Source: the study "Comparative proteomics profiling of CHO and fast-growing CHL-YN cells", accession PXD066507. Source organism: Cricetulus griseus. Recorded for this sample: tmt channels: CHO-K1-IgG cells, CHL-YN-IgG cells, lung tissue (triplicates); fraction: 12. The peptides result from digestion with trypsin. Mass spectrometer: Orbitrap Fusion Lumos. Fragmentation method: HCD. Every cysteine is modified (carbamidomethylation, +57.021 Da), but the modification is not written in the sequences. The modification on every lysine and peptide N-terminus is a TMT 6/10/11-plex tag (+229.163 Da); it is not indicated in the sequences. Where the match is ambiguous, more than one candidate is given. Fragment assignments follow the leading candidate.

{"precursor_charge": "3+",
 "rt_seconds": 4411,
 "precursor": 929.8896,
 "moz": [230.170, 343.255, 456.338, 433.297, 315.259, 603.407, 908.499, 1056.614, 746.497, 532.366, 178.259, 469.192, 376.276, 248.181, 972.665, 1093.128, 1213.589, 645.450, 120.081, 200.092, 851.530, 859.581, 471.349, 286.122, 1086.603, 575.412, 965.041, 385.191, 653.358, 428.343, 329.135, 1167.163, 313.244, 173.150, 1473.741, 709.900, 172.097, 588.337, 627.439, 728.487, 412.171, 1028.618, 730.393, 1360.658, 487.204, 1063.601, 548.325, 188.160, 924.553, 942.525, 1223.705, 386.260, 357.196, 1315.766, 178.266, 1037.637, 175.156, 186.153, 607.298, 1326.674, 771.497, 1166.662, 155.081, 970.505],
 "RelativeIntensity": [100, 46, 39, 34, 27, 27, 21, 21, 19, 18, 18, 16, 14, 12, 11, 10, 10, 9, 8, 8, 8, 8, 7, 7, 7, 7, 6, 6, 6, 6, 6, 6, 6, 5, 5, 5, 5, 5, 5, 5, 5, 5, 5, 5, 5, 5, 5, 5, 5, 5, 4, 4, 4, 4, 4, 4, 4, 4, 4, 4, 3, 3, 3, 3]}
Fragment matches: 376.276 (y1) | 433.297 (y2) | 532.366 (y3) | 645.450 (y4) | 746.497 (y5) | 859.581 (y6) | 972.665 (y7) | 851.530 (y11(2+)) | 1093.128 (y16(2+)) | 1166.662 (y17(2+)) | 343.255 (b1) | 456.338 (b2) | 603.407 (b3) | 771.497 (b5) | 1086.603 (b8) | 908.499 (b12(2+)) | 965.041 (b13(2+)) | 627.439 (y4-H2O) | 728.487 (y5-H2O) | 1063.601 (b15-NH3(2+)) | 315.259 (a1) | 428.343 (a2) | 575.412 (a3) | 730.393 (int(DKEQ)) | 120.081 (imm(F)) | 230.170 (cleaved tag) | 1167.163 (y17(2+) 13C)
Leading candidate: IIFPAAEDKEQDLITIVGK
Conf.: almost certain
Modifications: only the fixed ones
Chemical formula: C120[13C]12H218N25[15N]3O36
Calculated monoisotopic mass: 2786.6402 Da
Matched intensity: 66%
Bond coverage: 12 of 18
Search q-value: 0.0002
Taxon: Cricetulus griseus
Residues whose order the peaks leave open: P4-A5, A6-D8, K9-D12